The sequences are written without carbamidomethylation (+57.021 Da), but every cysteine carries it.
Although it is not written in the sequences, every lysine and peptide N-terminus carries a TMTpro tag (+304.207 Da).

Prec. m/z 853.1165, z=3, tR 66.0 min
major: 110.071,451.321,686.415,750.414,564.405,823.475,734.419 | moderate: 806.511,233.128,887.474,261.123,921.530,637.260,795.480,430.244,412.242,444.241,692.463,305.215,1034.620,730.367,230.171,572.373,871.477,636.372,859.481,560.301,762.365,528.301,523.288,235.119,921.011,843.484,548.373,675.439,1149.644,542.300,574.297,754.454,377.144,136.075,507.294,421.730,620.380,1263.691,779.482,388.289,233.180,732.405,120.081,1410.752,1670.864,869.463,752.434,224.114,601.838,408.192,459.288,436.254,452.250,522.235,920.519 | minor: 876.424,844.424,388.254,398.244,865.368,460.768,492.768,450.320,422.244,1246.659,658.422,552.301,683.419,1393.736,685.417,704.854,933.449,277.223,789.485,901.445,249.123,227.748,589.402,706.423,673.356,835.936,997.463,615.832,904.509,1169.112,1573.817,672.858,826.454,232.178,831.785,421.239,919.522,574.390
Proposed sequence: M[Oxidation]ALNHPYFNDLDNQIK
Estimated confidence: almost certain, 99%
Modifications: oxidation on M1; Source protein: Cyclin-dependent kinase 1 (CDK1, P06493); Residues: 280-295; Observed mass: 2556.328 Da; Order not shown by the fragments: none
Interpreted peaks:
immonium H: 110.071
immonium F: 120.081
immonium Y: 136.075
int(PY-CO): 233.128
int(HP): 235.119
int(PY): 261.123
cleaved tag: 305.215
int(FND): 377.144
int(PYF): 408.192
b5++: 444.241
y1+: 451.321
b1+: 452.250
b2-CH4SO+: 459.288
b6++: 492.768
int(PYFN): 522.235
b2+: 523.288
y2+: 564.405
b3-CH4SO+: 572.373
b7++: 574.297
b3+: 636.372
int(PYFND): 637.260
y3-NH3+: 675.439
b4-CH4SO+: 686.415
y3+: 692.463
b9++: 704.854
b4-H2O+: 732.405
b4+: 750.414
b10++: 762.365
y4-NH3+: 789.485
y4+: 806.511
b5-CH4SO+: 823.475
precursor-CH4SO+++: 831.785
y11++: 835.936
a5+: 859.481
b5-H2O+: 869.463
b12++: 876.424
b5+: 887.474
y5-NH3+: 904.509
y5+: 921.530
b13++: 933.449
y6+: 1034.620
y7+: 1149.644
y8-NH3+: 1246.659
y8+: 1263.691
y9-NH3+: 1393.736
y9+: 1410.752
y10+: 1573.817
y11+: 1670.864

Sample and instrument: The sample derives from Homo sapiens. Experimental condition: material: cells. Enzyme used for proteolysis: trypsin. MS/MS fragmentation: HCD.